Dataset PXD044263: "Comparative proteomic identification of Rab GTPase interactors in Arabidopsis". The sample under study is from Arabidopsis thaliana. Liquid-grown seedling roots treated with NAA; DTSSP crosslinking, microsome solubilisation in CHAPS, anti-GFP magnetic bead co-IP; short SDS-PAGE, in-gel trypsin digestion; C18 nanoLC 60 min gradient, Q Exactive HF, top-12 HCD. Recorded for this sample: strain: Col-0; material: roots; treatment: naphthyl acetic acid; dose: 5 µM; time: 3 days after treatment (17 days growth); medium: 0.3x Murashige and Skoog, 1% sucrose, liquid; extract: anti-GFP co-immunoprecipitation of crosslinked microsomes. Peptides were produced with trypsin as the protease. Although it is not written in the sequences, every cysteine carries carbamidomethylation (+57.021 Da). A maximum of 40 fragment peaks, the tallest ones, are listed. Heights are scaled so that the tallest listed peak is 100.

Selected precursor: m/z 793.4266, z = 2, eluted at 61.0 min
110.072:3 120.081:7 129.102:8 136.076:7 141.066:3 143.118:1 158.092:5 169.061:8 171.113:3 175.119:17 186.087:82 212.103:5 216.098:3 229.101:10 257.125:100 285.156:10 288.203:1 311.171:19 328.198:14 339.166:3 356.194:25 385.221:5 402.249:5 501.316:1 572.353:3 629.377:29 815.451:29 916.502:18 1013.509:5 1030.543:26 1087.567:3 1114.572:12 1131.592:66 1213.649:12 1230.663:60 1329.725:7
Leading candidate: ANAVVTNTWGAVNLR [very strong, 99%]
Modifications: none
Formula: C69H112N22O21
Precursor mass error: +0.9 ppm
Matched intensity: 87%
Cleavages seen: 13 of 14
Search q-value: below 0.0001
Residues the ladder does not order: A1-N2
Fragment assignments:
- 143.118: internal-AV-CO
- 158.092: a2
- 169.061: b2-NH3
- 171.113: internal-AV
- 175.119: y1
- 186.087: b2
- 216.098: internal-TN
- 257.125: b3
- 285.156: internal-NAV
- 288.203: y2
- 328.198: a4
- 339.166: b4-NH3
- 356.194: b4
- 385.221: y3-NH3
- 402.249: y3
- 501.316: y4
- 572.353: y5
- 629.377: y6
- 815.451: y7
- 916.502: y8
- 1013.509: y9-NH3
- 1030.543: y9
- 1114.572: y10-NH3
- 1131.592: y10
- 1230.663: y11
- 1329.725: y12